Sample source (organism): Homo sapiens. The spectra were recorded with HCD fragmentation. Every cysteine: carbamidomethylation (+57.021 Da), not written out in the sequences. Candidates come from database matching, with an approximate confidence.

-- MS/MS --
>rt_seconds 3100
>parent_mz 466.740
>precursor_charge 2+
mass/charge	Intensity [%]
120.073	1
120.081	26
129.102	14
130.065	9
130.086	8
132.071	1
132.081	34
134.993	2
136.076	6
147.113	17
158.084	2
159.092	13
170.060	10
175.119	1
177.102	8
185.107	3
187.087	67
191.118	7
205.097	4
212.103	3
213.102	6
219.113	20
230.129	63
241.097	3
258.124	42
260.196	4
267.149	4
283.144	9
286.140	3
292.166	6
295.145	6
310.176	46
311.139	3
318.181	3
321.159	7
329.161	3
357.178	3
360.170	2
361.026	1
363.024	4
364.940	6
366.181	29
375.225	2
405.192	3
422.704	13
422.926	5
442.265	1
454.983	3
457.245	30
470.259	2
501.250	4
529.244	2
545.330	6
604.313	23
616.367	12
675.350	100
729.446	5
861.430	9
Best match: AWAFFYK
Reliability: 0.90
Chemical formula: C50H61N9O9 | Monoisotopic mass: 931.4592 Da | Bond coverage: 6 of 6 | Source protein: Pre-mRNA-processing factor 6 (PRPF6, O94906) | Position in protein: 877-883 | Organism: Homo sapiens | Observed mass: 931.465 Da | Order not shown by the fragments: none
Peaks accounted for:
675.350: y5
230.129: a2
310.176: y2
258.124: b2
457.245: y3
366.181: int. AFF
120.081: F immonium
604.313: y4
219.113: int. AF
147.113: y1
129.102: y1-H2O
159.092: W immonium
422.704: y6-NH3 2+
283.144: int. FY-CO
861.430: y6
130.086: y1-NH3
191.118: int. AF-CO
292.166: y2-H2O
295.145: int. FF
136.076: Y immonium
267.149: int. FF-CO
329.161: b3
311.139: int. FY
405.192: int. WAF
529.244: int. AFFY